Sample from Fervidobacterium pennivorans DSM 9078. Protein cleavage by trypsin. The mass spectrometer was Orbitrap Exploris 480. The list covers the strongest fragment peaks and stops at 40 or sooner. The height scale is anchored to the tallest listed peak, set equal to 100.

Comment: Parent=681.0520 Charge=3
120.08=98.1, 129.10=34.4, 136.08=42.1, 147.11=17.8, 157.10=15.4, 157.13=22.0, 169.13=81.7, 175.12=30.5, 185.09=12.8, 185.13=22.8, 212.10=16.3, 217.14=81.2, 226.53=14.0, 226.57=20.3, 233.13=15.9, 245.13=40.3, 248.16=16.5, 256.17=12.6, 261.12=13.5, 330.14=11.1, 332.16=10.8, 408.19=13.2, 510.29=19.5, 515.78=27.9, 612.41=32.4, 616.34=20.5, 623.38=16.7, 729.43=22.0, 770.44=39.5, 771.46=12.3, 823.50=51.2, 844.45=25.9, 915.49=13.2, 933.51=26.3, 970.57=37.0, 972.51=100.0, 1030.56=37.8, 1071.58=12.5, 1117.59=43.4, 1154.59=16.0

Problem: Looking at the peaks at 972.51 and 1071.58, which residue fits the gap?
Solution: Subtraction gives 99.07, which matches the residue mass of valine (V) (99.07).

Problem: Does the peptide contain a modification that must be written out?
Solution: Negative.

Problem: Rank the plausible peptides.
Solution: KGTVLLPNFVGADIQIAER
Confidence: confident
Competing matches: none in contention

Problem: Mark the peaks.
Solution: 175.12 y1; 616.34 y5; 729.43 y6; 844.45 y7; 915.49 y8; 972.51 y9; 1071.58 y10; 612.41 b6; 823.50 b8; 970.57 b9; 120.08 Imm-F
Probable co-eluting peptide: LMSPYFIYVTK, 2+, precursor 681.36. Ions: 147.11 y1; 245.13 b2; 248.16 y2; 332.16 b3; 510.29 y4; 623.38 y5; 770.44 y6; 933.51 y7; 1030.56 y8; 1117.59 y9